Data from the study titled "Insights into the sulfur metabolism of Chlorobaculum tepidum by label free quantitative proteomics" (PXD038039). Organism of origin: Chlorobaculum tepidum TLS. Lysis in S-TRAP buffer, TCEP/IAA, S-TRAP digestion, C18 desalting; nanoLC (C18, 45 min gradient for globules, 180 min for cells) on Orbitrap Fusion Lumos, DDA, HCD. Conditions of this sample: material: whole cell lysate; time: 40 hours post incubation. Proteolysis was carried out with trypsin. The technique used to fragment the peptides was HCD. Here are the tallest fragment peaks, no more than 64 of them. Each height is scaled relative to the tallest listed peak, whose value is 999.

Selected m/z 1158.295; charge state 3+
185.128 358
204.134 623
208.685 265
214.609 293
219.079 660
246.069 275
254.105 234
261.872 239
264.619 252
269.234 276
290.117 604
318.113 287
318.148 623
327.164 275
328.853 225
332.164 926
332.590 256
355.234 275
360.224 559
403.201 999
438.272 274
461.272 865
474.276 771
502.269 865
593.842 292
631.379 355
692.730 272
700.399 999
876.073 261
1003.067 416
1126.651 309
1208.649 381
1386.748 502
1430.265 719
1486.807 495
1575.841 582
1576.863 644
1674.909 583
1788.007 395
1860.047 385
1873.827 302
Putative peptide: LAM(+15.99)AVLSGLSVGEIQEAIVANRPETLYGITGVGK, 90%
PTMs: oxidation on M3
Matched intensity: 56%
Bond coverage: 11 of 33
Source protein: Holliday junction branch migration complex subunit RuvA (ruvA, Q8KFR0)
Position in protein: 85-118
Order taken from the database: L1-A2, L6-A17, A20-Y27, G28-I29, G31-V32, G33-K34
Fragment assignments:
185.128: b2
204.134: y2
219.079: AM(+15.99) internal
290.117: AM(+15.99)A internal
318.148: M(+15.99)AV internal
332.164: b3
355.234: AIVA internal
360.224: y4
403.201: b4
438.272: b5-CH4SO
461.272: y5
474.276: a5
502.269: b5
631.379: y7
1486.807: y14-H2O
1575.841: y15
1674.909: y16
1788.007: y17